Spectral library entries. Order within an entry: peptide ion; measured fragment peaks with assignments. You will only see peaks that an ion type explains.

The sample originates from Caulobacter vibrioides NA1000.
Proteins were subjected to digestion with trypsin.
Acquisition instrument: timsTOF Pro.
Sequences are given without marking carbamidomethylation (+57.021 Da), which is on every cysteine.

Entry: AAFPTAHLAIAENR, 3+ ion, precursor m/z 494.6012
272.138 10 b3-18
289.158 31 y2
310.154 10 internal TAH
393.224 11 internal AHLA
407.206 59 internal PTAH
462.258 28 y8^2
489.243 42 y4
497.780 12 y9^2
520.293 21 internal PTAHL
539.289 8 y10-18^2
548.295 34 y10^2
596.827 59 y11^2
602.328 24 y5
673.364 100 y6
786.442 95 y7
809.435 9 b8
923.508 25 y8
1095.591 26 y10
1193.639 73 b12
Certainty: almost certain

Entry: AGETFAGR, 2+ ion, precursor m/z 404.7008
215.113 3 y2-17
232.139 2 y2
258.107 3 b3
270.110 2 internal GET-18
276.133 2 internal FAG
286.147 3 y3-17
288.118 10 internal GET
303.175 30 y3
332.159 2 y6-17^2
360.175 2 y7-18^2
433.217 8 y4-17
450.247 67 y4
533.282 7 y5-18
534.260 1 y5-17
551.292 100 y5
662.322 13 y6-18
680.333 25 y6
719.349 12 y7-18
737.360 32 y7
Certainty: almost certain

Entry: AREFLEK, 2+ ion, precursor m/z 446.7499
211.118 6 b2-17
228.144 2 b2
258.144 15 y2-18
276.154 6 y2
329.192 13 a3
340.161 13 b3-17
357.188 24 b3
389.241 3 y3
476.262 37 a4
487.232 6 b4-17
504.257 93 b4
536.308 4 y4
589.345 100 a5
617.341 93 b5
665.349 5 y5
718.388 61 a6
728.375 2 b6-18
746.383 61 b6
821.453 3 y6
892.490 99 parent
Certainty: almost certain

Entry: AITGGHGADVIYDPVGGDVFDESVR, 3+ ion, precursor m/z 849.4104
361.219 6 y3
369.176 4 internal DPVG
376.153 3 internal YDP
392.186 2 internal IYD
426.202 3 internal PVGGD
490.266 2 y4
540.754 4 y10^2
590.288 2 y11^2
605.287 9 y5
684.331 10 b14^2
752.358 19 y6
762.382 2 b16^2
780.368 5 b9
843.414 2 parent-18^3
851.423 6 y7
879.431 8 b10
966.458 4 y8
971.464 3 b20^2
992.518 27 b11
1023.480 14 y9
1080.498 23 y10
1137.574 3 b12-18
1155.574 7 b12
1179.573 6 y11
1270.606 36 b13
1276.618 100 y12
1391.644 30 y13
1466.734 8 b15
1554.719 6 y14
2546.216 3 parent
Certainty: almost certain

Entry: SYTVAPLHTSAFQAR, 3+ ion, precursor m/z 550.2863
223.108 16 a2
334.136 27 b3-18
352.153 10 b3
419.240 7 internal APLH
433.213 8 b4-18
506.778 5 y9-18^2
507.267 11 y9-17^2
515.774 16 y9^2
544.613 6 parent-17^3
555.294 12 y10-18^2
590.814 14 y11-18^2
591.310 24 y11-17^2
640.349 5 y12-18^2
679.352 47 y6
690.867 12 y13-18^2
699.888 6 y13^2
780.397 57 y7
899.447 22 y8-18
917.461 100 y8
1127.593 16 y10
1128.580 12 b11
1198.634 87 y11
Certainty: almost certain